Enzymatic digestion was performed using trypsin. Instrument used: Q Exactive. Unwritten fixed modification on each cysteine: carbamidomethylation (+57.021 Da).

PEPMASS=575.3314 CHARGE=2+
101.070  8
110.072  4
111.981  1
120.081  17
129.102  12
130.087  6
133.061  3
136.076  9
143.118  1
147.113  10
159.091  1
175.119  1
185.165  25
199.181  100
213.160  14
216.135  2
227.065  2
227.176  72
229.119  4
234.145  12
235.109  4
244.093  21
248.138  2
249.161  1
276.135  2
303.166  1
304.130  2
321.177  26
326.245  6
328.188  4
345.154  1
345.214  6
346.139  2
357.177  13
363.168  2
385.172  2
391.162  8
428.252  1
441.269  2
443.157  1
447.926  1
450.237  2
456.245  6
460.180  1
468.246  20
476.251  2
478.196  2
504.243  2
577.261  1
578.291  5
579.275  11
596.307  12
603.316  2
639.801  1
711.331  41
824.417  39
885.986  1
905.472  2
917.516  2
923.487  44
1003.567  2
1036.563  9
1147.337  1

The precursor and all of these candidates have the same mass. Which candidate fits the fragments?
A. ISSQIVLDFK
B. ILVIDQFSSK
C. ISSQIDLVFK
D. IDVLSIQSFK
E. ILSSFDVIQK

ILVIDQFSSK, option B.

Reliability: 0.99
Identified fragments: 101.070 (imm. Q); 120.081 (imm. F); 129.102 (y1-18); 130.087 (y1-17); 147.113 (y1); 185.165 (internal LV-28); 199.181 (a2); 213.160 (internal LV); 216.135 (y2-18); 227.176 (b2); 229.119 (internal ID); 234.145 (y2); 235.109 (internal FS); 244.093 (internal DQ); 248.138 (internal QF-28); 276.135 (internal QF); 303.166 (y3-18); 321.177 (y3); 326.245 (b3); 328.188 (internal VID); 345.154 (internal QFS-18); 357.177 (internal IDQ); 363.168 (internal QFS); 391.162 (internal DQF); 441.269 (internal LVID); 450.237 (y4-18); 456.245 (internal VIDQ); 468.246 (y4); 478.196 (internal DQFS); 504.243 (internal IDQF); 578.291 (y5-18); 579.275 (y5-17); 596.307 (y5); 711.331 (y6); 824.417 (y7); 905.472 (y8-18); 923.487 (y8); 1036.563 (y9)